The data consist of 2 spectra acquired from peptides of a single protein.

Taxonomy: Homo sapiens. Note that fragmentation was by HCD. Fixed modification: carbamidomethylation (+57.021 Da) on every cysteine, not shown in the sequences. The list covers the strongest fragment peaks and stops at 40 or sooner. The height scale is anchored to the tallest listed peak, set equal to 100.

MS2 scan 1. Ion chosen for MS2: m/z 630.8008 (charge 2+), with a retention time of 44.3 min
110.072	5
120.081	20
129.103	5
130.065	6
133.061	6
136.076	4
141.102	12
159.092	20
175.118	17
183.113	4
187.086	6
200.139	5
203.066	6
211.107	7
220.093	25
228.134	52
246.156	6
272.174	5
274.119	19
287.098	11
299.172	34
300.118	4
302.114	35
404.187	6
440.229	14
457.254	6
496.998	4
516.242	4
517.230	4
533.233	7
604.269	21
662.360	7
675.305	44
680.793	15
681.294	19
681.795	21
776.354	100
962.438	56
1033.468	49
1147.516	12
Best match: INAWTAAENDR
Reliability: high, 99%
Other contenders: n/a
Fragment ions: 776.354 is y7; 962.438 is y8; 228.134 is b2; 1033.468 is y9; 675.305 is y6; 299.172 is b3; 604.269 is y5; 159.092 is W immonium; 175.118 is y1; 1147.516 is y10; 211.107 is b2-17; 533.233 is y4; 404.187 is y3; 200.139 is a2

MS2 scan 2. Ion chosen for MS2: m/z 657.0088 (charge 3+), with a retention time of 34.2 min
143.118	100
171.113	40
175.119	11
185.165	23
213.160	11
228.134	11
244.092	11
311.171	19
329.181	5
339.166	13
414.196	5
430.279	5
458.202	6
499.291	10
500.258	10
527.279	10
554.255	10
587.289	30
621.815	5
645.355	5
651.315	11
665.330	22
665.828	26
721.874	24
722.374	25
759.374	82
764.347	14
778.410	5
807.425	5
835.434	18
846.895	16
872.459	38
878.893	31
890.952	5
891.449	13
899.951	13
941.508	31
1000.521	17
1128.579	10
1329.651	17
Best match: GIEGGIISNQQITASSTHR
Reliability: high, 99%
Other contenders: n/a
Fragment ions: 143.118 is a2; 759.374 is y7; 171.113 is b2; 872.459 is y8; 587.289 is y5; 665.828 is y12^2+ isotope; 722.374 is y13^2+ isotope; 721.874 is y13^2+; 665.330 is y12^2+; 835.434 is y16^2+; 1000.521 is y9; 1329.651 is y12; 891.449 is y17-17^2+; 899.951 is y17^2+; 339.166 is b4-18; 175.119 is y1; 228.134 is internal GGI; 244.092 is internal EGG; 527.279 is b6; 499.291 is a6; 1128.579 is y10; 500.258 is y4; 458.202 is internal SNQQ; 778.410 is y14^2+; 621.815 is y11^2+; 890.952 is y17-18^2+; 414.196 is b5

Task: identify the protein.
EGF-like repeat and discoidin I-like domain-containing protein 3 (EDIL3, O43854).

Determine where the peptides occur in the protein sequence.
GIEGGIISNQQITASSTHR (163-181), INAWTAAENDR (202-212).

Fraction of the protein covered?
The covered part amounts to 30 of 480 residues (6%).